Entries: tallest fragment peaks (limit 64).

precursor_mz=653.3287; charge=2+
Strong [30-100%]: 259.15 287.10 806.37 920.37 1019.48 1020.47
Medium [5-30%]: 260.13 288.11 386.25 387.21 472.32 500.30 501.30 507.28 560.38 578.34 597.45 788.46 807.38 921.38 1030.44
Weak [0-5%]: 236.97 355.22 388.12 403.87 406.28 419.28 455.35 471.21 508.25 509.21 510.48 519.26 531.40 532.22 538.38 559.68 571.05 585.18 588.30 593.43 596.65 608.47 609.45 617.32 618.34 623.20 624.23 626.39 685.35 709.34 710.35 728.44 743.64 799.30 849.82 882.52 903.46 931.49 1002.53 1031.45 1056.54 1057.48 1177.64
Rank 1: (+26.02)-LFVNPMATSDGK (favoured, 80%); or anything else (outside chance, 20%)
Neutral mass: 1304.643 Da
Fragment ions:
a2: 259.15
b2: 287.10
y7++: 355.22
b3: 386.25
b3 iso1: 387.21
y4: 406.28
a4: 472.32
b4: 500.30
b4 iso1: 501.30
y5: 507.28
y6: 578.34
b5: 597.45
y7: 709.34
b6: 728.44
y8-H2O: 788.46
y8: 806.37
y8 iso1: 807.38
b8-H2O: 882.52
y9-NH3: 903.46
y9: 920.37
y9 iso1: 921.38
y10-NH3: 1002.53
y10: 1019.48
y10 iso1: 1020.47

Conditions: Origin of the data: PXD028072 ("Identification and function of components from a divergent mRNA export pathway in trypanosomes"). The material is from Trypanosoma cruzi Dm28c. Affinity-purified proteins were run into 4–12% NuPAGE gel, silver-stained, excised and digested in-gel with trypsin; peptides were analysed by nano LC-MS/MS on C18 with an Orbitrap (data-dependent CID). Recorded for this sample: strain: Dm28c; genotype: wild type. Protease for the digest: trypsin. Measured on LTQ Orbitrap XL ETD. Fragment tolerance: 0.5 m/z.